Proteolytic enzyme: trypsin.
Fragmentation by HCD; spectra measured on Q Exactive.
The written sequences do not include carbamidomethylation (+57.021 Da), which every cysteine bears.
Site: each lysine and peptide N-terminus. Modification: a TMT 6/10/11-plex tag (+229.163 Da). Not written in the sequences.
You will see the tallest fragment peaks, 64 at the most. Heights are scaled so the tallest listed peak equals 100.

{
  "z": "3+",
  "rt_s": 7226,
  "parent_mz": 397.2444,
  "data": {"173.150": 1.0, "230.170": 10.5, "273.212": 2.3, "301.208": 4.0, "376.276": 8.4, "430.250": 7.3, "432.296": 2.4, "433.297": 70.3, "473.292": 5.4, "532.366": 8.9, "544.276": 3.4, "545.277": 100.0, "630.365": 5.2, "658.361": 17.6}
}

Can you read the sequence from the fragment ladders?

Given a precursor m/z of 397.2444 and a charge of 3+, the neutral mass equals 1188.711 Da.

y series | from C-terminus | start H2O + H+ (19.018):
y1 376.276: +357.258 = K(+229.16)
y2 433.297: +57.021 = G
y3 532.366: +99.069 = V
Gap from the last y ion to MH+: 657.35 = unidentified residues

The b-ion series, read from the N-terminus, with a start of 1.007 (one proton):
b1 301.208: +300.201 = A with the terminal +229.16
b2 430.250: +129.042 = E
b3 545.277: +115.027 = D
b4 658.361: +113.084 = L/I
Last b ion to whole peptide (MH+, less water): 513.35 = a gap, perhaps K(+229.16) + R

Match: AEDLVGK, calculated mass 1188.712 Da. The masses do not tell L from I, so that choice is not read from the ladders.

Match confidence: firm, 99%
Fragment assignments:
- y1, 376.28
- y2, 433.30
- y3, 532.37
- b1, 301.21
- b2, 430.25
- b3, 545.28
- b4, 658.36
- a1, 273.21
- a4, 630.37
- intact tag, 230.17